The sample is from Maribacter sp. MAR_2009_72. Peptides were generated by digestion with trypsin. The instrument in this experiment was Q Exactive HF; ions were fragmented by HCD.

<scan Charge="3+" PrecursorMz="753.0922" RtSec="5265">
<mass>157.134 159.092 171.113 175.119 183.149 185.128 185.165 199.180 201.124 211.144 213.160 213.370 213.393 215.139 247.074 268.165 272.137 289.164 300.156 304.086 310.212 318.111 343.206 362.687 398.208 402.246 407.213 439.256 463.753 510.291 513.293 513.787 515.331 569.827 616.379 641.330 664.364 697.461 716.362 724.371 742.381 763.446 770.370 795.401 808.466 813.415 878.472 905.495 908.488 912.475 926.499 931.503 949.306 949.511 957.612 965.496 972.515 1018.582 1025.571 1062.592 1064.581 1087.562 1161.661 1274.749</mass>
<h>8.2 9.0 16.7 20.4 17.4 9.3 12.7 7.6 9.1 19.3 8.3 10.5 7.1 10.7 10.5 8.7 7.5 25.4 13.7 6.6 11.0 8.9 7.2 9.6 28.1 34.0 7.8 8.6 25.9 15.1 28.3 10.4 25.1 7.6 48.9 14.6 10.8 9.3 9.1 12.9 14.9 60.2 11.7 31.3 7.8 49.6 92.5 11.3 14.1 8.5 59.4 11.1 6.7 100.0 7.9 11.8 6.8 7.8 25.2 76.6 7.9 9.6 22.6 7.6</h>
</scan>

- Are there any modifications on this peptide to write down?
  Negative.

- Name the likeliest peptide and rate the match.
  AVPIVEAMTALVLADFTLINR (prob. 98%)

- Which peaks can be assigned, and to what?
  y8 = 949.511, y7 = 878.472, y9 = 1062.592, y6 = 763.446, y5 = 616.379, y3 = 402.246, y2 = 289.164, y4 = 515.331, y10 = 1161.661, y1 = 175.119, int(PI) = 211.144, int(PI-CO) = 183.149, b2 = 171.113, int(PIVEA) = 510.291, int(PIVEAM) = 641.330, int(VEA) = 300.156, int(IV-CO) = 185.165, y8-H2O = 931.503, int(VPI) = 310.212, int(TL) = 215.139, int(AL) = 185.128, b3 = 268.165, int(PIVE) = 439.256, b9 = 912.475, int(IV) = 213.160, int(AL-CO) = 157.134, y11 = 1274.749, y2-NH3 = 272.137

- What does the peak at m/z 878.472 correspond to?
  Peak m/z 878.472 -> y7: the last 7 residues (DFTLINR), charge 1+.

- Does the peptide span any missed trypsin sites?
  Zero.

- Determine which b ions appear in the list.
  b2, b3 and b9.